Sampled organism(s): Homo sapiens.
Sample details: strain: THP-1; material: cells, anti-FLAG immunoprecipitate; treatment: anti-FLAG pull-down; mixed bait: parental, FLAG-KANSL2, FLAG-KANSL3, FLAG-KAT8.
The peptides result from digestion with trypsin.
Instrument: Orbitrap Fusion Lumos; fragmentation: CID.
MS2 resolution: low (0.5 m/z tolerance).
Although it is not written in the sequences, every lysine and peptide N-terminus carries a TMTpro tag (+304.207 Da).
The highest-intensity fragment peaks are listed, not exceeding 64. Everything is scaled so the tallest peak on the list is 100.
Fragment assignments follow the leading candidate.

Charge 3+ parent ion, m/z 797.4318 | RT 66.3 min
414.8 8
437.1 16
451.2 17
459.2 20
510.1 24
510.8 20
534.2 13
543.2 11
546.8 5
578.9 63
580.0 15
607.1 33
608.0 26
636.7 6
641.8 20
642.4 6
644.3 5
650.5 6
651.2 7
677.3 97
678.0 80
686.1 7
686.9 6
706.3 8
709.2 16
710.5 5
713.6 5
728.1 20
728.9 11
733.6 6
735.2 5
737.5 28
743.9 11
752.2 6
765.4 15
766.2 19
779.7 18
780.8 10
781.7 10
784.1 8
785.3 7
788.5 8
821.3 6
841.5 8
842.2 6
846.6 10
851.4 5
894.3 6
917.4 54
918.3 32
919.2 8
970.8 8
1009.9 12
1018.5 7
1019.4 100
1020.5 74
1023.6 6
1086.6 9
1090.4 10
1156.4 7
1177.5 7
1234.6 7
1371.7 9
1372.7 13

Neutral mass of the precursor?
From (m/z − 1.00728) × 3 we get 2389.274 Da.

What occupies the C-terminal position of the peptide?
Lysine, written K.

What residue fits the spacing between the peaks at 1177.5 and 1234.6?
With a residue mass of 57.0, glycine (G) matches the gap of 57.1.

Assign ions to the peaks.
451.2 -> y(1), 459.2 -> b(8)^2, 510.1 -> y(7)^2, 534.2 -> b(3), 543.2 -> b(10)^2, 578.9 -> b(11)^2, 607.1 -> b(12)^2, 641.8 -> b(13)-18^2, 644.3 -> y(11)-18^2, 677.3 -> b(14)-18^2, 709.2 -> y(3), 737.5 -> y(13)^2, 841.5 -> b(18)^2, 851.4 -> y(5), 917.4 -> b(8), 918.3 -> b(8) M+1, 1019.4 -> y(7), 1020.5 -> y(7) M+1, 1090.4 -> y(8), 1156.4 -> b(11), 1177.5 -> y(9), 1234.6 -> y(10), 1371.7 -> b(14)

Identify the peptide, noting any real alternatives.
{"SAAPGSAAPAAGSAPAAAEEK": "99%"}

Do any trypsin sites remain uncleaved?
Missed sites: 0.

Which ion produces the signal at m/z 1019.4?
m/z 1019.4 = y(7); the last 7 residues (PAAAEEK), charge 1+.